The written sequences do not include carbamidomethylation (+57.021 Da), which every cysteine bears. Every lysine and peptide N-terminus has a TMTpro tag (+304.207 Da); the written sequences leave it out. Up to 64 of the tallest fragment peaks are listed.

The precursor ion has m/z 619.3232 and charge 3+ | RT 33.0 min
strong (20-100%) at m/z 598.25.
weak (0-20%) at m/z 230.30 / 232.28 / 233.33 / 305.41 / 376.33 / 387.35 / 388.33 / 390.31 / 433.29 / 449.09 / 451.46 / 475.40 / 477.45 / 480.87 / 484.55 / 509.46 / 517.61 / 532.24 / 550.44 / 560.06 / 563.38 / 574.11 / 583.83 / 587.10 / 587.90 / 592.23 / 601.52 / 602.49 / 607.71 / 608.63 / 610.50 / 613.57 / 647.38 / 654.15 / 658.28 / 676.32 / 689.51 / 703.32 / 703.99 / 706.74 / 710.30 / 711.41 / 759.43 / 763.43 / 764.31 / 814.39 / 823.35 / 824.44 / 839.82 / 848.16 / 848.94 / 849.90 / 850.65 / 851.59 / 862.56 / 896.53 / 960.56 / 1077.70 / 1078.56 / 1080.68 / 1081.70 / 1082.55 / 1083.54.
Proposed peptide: EELM(ox)HGECVK [very strong]
Modified residues: oxidation on M4
Calculated mass: 1854.9465 Da
Backbone bonds with an ion: 7 of 9
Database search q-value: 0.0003
Source protein: Box C/D snoRNA protein 1 (ZNHIT6, Q9NWK9)
Residues: 174-183
Species: Homo sapiens
Annotated peaks: 451.46 y1 | 480.87 b5++ | 550.44 y2 | 563.38 b2 | 574.11 b7++ | 613.57 parent-H2O+++ | 676.32 b3 | 823.35 b4 | 824.44 b4 isotope | 896.53 y5 | 960.56 b5

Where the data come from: Organism: Homo sapiens. Recorded for this sample: material: cultured cells; health: pancreatic ductal adenocarcinoma (KRAS mutant); extract: total peptides (global proteome); multiplexed conditions: SCH772984 1 uM vs vehicle (DMSO), 1 h and 24 h; fraction: 8. Peptides were generated by digestion with trypsin. Instrument used: Orbitrap Fusion Lumos. Fragmentation used: CID. Fragment m/z values are accurate only to about 0.5.